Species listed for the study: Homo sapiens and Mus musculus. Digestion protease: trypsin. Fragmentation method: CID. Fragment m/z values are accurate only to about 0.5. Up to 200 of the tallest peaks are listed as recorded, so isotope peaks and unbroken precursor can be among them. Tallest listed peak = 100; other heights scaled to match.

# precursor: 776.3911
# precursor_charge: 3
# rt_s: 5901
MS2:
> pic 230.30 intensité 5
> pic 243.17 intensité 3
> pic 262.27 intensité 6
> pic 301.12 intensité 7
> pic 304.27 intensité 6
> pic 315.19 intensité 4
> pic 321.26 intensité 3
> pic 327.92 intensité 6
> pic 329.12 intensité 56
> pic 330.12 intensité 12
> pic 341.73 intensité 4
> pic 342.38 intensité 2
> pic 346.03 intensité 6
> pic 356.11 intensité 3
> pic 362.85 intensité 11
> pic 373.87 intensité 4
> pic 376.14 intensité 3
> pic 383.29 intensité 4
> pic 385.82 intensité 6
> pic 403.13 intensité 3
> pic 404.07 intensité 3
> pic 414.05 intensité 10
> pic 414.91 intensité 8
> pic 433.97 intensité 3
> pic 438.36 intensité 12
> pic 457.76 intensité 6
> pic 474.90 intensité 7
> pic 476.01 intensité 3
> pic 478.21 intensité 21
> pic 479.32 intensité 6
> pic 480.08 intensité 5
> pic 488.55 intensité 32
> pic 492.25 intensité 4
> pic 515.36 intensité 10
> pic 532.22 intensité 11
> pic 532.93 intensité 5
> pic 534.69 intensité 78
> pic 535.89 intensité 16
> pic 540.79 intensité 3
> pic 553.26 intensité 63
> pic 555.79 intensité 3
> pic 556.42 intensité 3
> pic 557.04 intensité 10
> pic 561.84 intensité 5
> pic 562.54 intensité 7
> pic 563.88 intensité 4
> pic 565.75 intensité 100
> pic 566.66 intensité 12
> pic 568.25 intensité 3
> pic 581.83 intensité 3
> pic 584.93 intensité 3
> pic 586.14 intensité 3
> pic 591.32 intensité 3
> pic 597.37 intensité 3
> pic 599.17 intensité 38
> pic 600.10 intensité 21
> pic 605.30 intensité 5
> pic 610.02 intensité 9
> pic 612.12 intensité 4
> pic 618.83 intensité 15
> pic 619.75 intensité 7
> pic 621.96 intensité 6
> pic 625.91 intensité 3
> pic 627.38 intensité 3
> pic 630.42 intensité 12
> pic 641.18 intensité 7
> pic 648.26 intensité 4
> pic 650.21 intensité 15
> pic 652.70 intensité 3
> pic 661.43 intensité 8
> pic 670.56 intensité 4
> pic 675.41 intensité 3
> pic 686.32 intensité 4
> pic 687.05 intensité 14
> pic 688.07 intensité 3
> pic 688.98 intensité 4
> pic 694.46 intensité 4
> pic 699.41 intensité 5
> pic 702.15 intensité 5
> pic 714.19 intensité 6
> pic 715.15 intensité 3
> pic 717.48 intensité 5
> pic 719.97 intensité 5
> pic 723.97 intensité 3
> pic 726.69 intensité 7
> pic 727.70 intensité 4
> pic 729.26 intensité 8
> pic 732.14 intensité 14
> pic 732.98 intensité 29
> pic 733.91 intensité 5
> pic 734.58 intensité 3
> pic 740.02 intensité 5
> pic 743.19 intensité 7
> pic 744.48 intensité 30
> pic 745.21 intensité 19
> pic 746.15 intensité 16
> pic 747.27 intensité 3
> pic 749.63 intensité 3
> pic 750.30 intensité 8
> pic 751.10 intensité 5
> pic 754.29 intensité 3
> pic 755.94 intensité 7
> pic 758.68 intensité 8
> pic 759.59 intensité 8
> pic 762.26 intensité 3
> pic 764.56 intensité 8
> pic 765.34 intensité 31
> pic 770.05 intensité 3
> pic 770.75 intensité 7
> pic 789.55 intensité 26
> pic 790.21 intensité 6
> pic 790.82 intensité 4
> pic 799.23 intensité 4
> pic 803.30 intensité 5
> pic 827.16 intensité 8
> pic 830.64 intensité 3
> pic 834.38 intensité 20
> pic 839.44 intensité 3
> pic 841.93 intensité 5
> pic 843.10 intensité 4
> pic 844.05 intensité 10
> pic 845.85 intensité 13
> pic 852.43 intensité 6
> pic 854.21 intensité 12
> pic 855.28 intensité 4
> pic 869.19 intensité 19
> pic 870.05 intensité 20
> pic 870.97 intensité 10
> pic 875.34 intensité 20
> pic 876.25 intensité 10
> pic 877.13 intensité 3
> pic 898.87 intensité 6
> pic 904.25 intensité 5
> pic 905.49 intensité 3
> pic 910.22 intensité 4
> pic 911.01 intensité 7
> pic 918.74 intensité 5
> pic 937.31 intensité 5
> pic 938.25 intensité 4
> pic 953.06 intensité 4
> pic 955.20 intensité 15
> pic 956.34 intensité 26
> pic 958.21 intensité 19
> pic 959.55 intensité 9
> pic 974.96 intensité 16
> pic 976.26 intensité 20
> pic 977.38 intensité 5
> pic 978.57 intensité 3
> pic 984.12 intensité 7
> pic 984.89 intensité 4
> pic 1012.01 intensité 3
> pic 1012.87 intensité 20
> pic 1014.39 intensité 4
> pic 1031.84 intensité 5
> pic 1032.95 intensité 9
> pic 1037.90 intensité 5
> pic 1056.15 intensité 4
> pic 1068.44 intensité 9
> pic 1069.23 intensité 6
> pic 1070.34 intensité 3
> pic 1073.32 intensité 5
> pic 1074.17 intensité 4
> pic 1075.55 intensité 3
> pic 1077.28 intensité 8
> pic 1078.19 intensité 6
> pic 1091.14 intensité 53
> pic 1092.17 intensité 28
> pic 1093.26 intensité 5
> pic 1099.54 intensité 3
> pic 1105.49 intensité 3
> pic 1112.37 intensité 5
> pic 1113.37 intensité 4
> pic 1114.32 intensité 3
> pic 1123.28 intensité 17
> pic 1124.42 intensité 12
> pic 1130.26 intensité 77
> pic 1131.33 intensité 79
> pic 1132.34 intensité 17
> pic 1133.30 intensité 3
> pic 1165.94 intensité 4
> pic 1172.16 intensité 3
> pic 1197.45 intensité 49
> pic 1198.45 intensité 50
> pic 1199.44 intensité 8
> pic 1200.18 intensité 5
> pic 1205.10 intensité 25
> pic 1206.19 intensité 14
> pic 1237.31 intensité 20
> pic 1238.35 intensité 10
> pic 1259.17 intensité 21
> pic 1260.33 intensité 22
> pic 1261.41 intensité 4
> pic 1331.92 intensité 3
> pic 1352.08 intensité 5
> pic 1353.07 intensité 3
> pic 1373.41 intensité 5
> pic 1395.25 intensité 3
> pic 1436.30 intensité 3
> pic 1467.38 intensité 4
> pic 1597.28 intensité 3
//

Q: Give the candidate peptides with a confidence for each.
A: [TMT6plex]-VPGSAEGQLEPETAAEEVER
Posterior probability: 99%

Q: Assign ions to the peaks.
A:
403.13	y3
532.22	y4
732.14	y6
803.30	y7
904.25	y8
1130.26	y10
565.75	y10++
630.42	y11++
687.05	y12++
844.05	y15++
329.12	b1
641.18	b5
827.16	b7
955.20	b8
1068.44	b9
534.69	b9++
1197.45	b10
599.17	b10++

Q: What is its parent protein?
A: Transmembrane protein 132A (Tmem132a, Q922P8, Mus musculus), residues 510 to 529.

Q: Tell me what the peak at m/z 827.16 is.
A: The ion b7 accounts for m/z 827.16: the first 7 residues (VPGSAEG), charge 1+.